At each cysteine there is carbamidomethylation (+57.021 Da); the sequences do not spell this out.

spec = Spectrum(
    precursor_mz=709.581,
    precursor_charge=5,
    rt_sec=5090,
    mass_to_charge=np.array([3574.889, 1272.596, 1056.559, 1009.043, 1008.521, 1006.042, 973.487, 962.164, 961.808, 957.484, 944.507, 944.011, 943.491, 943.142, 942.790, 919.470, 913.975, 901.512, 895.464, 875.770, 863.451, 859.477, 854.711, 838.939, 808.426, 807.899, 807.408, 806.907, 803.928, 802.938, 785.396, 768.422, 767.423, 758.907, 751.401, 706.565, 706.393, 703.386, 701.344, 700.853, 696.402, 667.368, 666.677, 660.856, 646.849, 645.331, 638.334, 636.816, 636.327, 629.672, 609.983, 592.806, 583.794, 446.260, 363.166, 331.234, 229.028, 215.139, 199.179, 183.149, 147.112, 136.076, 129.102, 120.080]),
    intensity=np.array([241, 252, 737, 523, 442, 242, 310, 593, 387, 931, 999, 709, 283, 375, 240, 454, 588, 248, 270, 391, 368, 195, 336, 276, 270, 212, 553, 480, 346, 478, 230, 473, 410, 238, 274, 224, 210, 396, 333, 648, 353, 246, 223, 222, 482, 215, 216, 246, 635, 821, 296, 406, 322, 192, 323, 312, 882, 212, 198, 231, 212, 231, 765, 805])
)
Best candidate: KPVTGNLRPEEALQALTIYEGKFGRLKDDRE
Estimated probability: 0.90
Elemental formula: C156H255N45O49
Matched intensity: 25%
Bonds covered: 8 of 30
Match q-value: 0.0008
Protein: Cytoplasmic dynein 1 heavy chain 1 (DYNC1H1, Q14204)
Position in protein: 1265-1295
Protein's organism: Homo sapiens
Measured neutral mass: 3542.869 Da
Order taken from the database: K1-A12, Y19-E20, G21-E31
What each peak is: Imm-F (120.080); Imm-Y (136.076); b12-NH3++ (638.334); b12++ (646.849); y11++ (660.856); b13++ (703.386); y19+++ (751.401); b14-NH3++ (758.907); b14++ (767.423); b15++ (802.938); y13++ (806.907); y13++ iso1 (807.408); b16++ (859.477); y14++ (863.451); b17-NH3++ (901.512); y15++ (913.975); y17++ (1006.042)

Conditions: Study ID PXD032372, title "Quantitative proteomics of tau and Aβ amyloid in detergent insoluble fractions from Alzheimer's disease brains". Source organism: Homo sapiens. Conditions of this sample: material: frontal cortex; clinical group: Alzheimer's disease. Cleavage enzyme: Lys-N. For these measurements the instrument was Orbitrap Eclipse and fragmentation was done by HCD.